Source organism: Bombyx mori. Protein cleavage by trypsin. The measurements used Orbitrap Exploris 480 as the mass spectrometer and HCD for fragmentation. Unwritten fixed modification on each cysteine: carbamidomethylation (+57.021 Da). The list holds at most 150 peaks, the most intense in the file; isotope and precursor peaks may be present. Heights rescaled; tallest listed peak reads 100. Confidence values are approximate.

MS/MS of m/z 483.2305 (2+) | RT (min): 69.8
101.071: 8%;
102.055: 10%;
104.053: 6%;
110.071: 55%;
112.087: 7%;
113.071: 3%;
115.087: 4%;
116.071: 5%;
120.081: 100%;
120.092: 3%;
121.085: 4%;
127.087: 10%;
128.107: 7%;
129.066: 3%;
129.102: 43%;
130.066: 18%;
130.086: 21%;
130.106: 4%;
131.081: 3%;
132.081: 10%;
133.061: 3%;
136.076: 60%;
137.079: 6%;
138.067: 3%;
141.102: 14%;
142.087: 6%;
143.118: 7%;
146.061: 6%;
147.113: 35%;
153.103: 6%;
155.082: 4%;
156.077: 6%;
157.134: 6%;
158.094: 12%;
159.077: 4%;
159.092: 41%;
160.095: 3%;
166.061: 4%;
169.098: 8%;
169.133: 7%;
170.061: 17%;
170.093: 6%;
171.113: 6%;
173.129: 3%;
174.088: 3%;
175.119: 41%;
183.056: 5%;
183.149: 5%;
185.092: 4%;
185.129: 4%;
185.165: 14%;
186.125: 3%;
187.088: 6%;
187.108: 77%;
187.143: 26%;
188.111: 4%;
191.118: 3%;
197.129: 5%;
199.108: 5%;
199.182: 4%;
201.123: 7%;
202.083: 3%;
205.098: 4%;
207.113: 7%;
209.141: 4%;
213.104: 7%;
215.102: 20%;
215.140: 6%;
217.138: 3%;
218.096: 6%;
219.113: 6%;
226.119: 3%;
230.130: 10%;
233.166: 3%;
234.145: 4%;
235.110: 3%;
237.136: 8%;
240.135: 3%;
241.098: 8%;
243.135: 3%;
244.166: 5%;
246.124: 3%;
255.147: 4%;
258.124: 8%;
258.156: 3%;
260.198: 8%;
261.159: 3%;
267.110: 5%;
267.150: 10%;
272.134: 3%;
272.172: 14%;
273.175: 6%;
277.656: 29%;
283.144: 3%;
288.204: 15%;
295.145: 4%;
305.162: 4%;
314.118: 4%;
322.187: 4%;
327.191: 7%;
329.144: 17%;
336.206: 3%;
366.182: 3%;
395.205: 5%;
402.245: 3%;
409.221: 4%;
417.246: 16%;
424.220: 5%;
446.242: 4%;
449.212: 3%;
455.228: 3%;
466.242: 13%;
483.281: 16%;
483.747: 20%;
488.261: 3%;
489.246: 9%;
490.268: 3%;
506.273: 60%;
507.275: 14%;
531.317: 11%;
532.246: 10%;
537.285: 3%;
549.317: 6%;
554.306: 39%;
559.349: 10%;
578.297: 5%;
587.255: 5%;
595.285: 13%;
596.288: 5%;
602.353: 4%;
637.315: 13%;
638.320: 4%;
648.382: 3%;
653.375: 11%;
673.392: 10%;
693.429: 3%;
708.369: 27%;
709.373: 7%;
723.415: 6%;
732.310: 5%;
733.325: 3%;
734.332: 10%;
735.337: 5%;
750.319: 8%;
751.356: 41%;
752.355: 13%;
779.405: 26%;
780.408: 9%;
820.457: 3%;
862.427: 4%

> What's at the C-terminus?
R, that is, arginine.

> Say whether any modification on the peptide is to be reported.
No modification to report.

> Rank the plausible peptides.
DVNMPSFR (99%)

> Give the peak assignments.
mz,ion
175.119,y1 +R
322.187,y2 +F
409.221,y3 +S
506.273,y4 +P
637.315,y5 +M
751.356,y6 +N
215.102,b2 +DV
329.144,b3 +N
158.094,y1-NH3
305.162,y2-NH3
488.261,y4-H2O
489.246,y4-NH3
734.332,y6-NH3
187.108,a2
104.053,imm M
112.087,imm R-NH3
120.081,imm F
121.085,imm F isotope
188.111,a2 isotope
507.275,y4 isotope
638.320,y5 isotope
735.337,y6-NH3 isotope
752.355,y6 isotope

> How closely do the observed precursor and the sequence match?
From the calculated m/z, 483.2291, an error of +2.9 ppm follows.

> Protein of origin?
RNA helicase (100101216, A5JPM0), residues 1159 to 1166.

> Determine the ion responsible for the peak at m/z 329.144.
The signal at m/z 329.144 corresponds to b3, namely the first 3 residues (DVN), charge 1+.

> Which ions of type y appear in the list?
y1, y2, y3, y4, y5 and y6.